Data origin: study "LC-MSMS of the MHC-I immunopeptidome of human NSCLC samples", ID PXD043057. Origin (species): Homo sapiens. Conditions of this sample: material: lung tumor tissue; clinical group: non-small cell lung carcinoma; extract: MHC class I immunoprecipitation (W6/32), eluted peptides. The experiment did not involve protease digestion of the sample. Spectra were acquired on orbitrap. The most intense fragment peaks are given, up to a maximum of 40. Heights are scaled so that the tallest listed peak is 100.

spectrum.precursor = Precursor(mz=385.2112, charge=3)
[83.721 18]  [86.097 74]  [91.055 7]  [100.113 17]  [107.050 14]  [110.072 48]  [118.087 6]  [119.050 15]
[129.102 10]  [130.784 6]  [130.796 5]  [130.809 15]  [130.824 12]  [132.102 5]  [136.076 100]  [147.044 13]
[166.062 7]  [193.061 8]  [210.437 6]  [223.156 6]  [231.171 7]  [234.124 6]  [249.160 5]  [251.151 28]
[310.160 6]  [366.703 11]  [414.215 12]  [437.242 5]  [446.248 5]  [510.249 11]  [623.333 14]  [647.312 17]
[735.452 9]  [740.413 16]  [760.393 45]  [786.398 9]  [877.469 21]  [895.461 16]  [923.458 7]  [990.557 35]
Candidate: YLHIQMHLV
Match probability: 0.99
Alternatives: none in contention
Mods: none | Formula: C54H84N14O12S | Theoretical neutral mass: 1152.6114 Da | Error: +0.3 ppm | Explained intensity: 59% | Backbone bonds with an ion: 6 of 8 | Source protein: Protein sel-1 homolog 3 (SEL1L3, Q68CR1) | Species: Homo sapiens
Peaks accounted for: y1 118.087; y2 231.171; y6 740.413; y7 877.469; y8 990.557; b3 414.215; b6 786.398; b7 923.458; a2 249.160; a7 895.461; internal LH-28 223.156; internal LH 251.151; internal HIQM 510.249; Imm-L/I 86.097; Imm-H 110.072; Imm-Y 136.076